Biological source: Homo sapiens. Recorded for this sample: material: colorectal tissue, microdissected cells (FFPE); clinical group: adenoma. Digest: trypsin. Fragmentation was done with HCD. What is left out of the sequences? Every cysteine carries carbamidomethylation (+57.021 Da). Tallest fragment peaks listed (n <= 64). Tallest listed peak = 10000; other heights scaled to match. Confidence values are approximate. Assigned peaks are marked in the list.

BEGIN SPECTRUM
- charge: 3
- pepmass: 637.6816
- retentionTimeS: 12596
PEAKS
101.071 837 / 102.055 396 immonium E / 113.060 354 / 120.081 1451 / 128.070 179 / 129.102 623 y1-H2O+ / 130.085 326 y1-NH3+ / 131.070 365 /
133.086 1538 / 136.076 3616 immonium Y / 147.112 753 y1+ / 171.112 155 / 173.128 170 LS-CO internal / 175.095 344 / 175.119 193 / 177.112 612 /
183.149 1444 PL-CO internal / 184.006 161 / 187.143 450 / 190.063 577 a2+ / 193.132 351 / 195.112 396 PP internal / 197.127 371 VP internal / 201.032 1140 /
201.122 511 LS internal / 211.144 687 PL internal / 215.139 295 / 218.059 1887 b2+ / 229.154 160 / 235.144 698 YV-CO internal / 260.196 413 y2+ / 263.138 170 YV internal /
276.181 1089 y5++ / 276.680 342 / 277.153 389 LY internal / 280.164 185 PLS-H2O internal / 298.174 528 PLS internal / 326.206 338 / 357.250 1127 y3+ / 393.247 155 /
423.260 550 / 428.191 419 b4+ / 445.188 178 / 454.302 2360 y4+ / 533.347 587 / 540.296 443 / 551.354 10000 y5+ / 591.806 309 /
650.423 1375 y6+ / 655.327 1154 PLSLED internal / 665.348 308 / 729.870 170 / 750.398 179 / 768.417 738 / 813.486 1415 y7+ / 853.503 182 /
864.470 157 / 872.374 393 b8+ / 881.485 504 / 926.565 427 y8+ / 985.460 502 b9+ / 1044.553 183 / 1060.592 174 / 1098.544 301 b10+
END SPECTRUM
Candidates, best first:
- GCPLSLEDLLYVPPPLK, 99%
Modified residues: only the fixed ones; Calculated monoisotopic mass: 1910.0223 Da; Precursor error: +0.3 ppm; Explained intensity: 71%; Source protein: Calmodulin-regulated spectrin-associated protein 3 (CAMSAP3, Q9P1Y5); Position in protein: 284-300; Species: Homo sapiens; Precursor neutral mass: 1910.023 Da; Stretches of unproven order: G1-C2, P3-L4, S5-D8